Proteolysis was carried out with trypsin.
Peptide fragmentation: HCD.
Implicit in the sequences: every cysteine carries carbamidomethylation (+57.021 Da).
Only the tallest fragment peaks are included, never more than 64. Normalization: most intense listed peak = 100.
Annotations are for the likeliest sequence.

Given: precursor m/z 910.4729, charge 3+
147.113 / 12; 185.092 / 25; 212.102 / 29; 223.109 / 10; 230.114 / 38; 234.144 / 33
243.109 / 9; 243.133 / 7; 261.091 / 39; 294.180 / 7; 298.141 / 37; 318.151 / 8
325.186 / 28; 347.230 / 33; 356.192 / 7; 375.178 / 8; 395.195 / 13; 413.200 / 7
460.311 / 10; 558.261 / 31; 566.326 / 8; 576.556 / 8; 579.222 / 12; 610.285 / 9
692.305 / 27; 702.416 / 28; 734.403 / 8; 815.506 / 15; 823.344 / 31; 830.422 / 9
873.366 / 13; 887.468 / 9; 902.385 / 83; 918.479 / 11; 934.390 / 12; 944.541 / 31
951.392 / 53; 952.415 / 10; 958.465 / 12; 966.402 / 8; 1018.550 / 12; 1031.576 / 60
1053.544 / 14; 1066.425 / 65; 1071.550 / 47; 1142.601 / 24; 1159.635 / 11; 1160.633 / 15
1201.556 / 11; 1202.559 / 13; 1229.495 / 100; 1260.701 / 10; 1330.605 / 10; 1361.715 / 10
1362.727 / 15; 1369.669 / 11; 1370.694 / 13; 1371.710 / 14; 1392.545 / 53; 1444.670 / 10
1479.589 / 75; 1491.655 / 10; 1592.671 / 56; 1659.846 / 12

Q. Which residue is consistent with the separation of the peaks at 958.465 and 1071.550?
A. The difference is 113.085, which corresponds to leucine or isoleucine (L/I), residue mass 113.084.

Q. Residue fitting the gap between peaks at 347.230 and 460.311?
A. The distance between the peaks is 113.081, which fits the residue mass of leucine or isoleucine (L/I), 113.084.

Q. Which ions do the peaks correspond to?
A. 147.113 is y1, 234.144 is y2, 347.230 is y3, 460.311 is y4, 702.416 is y6, 815.506 is y7, 944.541 is y8, 1031.576 is y9, 1159.635 is y10, 1260.701 is y11, 1361.715 is y12, 318.151 is b3, 958.465 is b9, 1071.550 is b10, 1142.601 is y10-NH3, 1053.544 is b10-H2O, 298.141 is internal PAE, 356.192 is internal LNQ, 1362.727 is y12 iso1

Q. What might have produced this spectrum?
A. {"IGM[+15.9949]TSTIHTLPAETTQSELNQILSK": 0.99}